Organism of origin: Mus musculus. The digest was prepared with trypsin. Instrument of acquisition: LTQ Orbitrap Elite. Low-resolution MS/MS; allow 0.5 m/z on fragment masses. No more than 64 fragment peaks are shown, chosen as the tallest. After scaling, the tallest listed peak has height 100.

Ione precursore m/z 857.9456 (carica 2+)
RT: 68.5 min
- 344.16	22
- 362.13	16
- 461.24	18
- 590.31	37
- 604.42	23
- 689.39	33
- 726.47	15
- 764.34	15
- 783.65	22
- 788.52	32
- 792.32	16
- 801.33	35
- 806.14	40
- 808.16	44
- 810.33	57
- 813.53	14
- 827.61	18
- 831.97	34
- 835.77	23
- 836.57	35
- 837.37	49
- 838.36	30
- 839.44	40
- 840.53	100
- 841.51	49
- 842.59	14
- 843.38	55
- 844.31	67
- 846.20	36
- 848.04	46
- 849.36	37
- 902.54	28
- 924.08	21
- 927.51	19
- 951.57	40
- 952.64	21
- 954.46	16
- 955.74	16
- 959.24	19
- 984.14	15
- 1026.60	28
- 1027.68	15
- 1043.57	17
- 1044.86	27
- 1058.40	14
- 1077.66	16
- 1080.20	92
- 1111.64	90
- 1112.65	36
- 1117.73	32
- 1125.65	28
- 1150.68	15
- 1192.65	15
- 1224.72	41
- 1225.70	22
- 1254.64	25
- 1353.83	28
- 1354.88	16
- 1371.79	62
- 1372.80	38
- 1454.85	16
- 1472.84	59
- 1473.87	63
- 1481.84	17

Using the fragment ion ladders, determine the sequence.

Precursor m/z 857.9456, charge 2+, neutral mass 1713.877 Da.

y series (read from the C-terminus; start 19.018, water plus a proton):
y(n) 461.24: +442.22 = unidentified residues
y(n) 590.31: +129.07 = E
y(n) 689.39: +99.08 = V
y(n) 788.52: +99.13 = V
y(n) 951.57: +163.05 = Y
y(n) 1111.64: +160.07 = C(+57.02)
y(n) 1224.72: +113.08 = L/I
y(n) 1371.79: +147.07 = F
y(n) 1472.84: +101.05 = T
The last y ion falls 242.04 short of MH+, which corresponds to a gap that may be E + L/I, or K/Q + N (this step gives no order)

b ions read from the N-terminal end; the starting point is a proton (1.007):
b(n) 344.16: +343.15 = unidentified residues
b(n) 604.42: +260.26 = a gap that may be E + M, or F + L/I, or L/I + M(+15.99), or P + Y (this step gives no order)
b(n) 764.34: +159.92 = C(+57.02)
b(n) 927.51: +163.17 = Y
b(n) 1026.60: +99.09 = V
b(n) 1125.65: +99.05 = V
b(n) 1254.64: +128.99 = E
b(n) 1353.83: +99.19 = V
b(n) 1481.84: +128.01 = K/Q
Whole peptide (MH+, less water) minus the last b ion: 215.03 = a gap that may be K/Q + S, or N + T (this step gives no order)

Reading, N- to C-terminus: <242.04>TFLC(+57.02)YVVEV(K/Q)<215.03> (unresolved stretches are given as masses). Mass does not tell L from I, so L stands for either.

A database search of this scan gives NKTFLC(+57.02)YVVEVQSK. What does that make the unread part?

Gap 242.04 -> NK (242.138)
Gap 215.03 -> SK (215.127)
Whole peptide: calculated 1713.876 Da, measured 1713.877.

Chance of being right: 99%
Fragment matches: 1111.64 y9; 1473.87 y12 isotope; 1371.79 y11; 1472.84 y12; 1224.72 y10; 951.57 y8; 1372.80 y11 isotope; 590.31 y5; 849.36 precursor-H2O^2+; 1112.65 y9 isotope; 801.33 y13^2+; 689.39 y6; 788.52 y7; 1353.83 b11; 1125.65 b9; 1026.60 b8; 1254.64 b10; 604.42 b5; 1225.70 y10 isotope; 344.16 b3; 952.64 y8 isotope; 927.51 b7; 461.24 y4; 1481.84 b12; 1354.88 b11 isotope; 1454.85 y12-H2O; 764.34 b6; 1027.68 b8 isotope